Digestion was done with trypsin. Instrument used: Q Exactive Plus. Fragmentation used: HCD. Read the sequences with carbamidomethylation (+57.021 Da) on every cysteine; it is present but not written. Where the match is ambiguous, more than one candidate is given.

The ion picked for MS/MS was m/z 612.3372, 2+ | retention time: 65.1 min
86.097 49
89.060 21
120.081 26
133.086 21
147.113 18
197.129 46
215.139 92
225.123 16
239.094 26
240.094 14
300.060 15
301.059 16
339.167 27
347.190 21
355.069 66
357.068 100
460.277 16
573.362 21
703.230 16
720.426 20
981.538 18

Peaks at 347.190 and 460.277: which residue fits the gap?
Gap 113.087: leucine or isoleucine (L/I), residue mass 113.084.

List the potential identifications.
1. EINFFLLAEK (prob. 99%)

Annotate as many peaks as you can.
86.10: imm(L/I); 120.08: imm(F); 147.11: y1; 215.14: a2; 225.12: b2-H2O; 339.17: b3-H2O; 347.19: y3; 460.28: y4; 573.36: y5; 720.43: y6; 981.54: y8

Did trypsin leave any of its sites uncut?
Count: 0.

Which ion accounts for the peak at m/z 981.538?
Peak at m/z 981.538, assigned y8: the last 8 residues (NFFLLAEK), charge 1+.

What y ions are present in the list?
y1, y3, y4, y5, y6 and y8.

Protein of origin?
Probable GTP-binding protein EngB (engB, B8H1E7), residues 92 to 101.